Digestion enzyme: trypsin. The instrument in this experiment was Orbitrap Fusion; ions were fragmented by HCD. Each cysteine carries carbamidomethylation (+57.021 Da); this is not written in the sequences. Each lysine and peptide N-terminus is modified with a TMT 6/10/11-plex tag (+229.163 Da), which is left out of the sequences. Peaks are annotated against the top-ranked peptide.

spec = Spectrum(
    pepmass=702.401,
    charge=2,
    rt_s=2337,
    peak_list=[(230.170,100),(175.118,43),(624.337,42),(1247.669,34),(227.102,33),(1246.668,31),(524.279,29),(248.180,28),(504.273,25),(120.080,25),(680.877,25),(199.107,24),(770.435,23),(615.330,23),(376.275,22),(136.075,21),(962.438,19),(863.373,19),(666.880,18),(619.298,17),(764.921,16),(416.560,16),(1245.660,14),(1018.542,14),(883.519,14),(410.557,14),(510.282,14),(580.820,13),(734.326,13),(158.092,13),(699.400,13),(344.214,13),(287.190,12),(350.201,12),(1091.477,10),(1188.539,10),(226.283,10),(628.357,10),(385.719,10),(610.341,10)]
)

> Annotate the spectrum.
y1+ +R at 175.118, y11+ at 1018.542, b1+ +G at 287.190, b5+ at 628.357, b6+ +A at 699.400, b7+ +A at 770.435, b8+ +L at 883.519, y1-NH3+ at 158.092, imm. F at 120.080, intact tag at 230.170

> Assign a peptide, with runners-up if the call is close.
* GVGGQAALFAAGR (99%)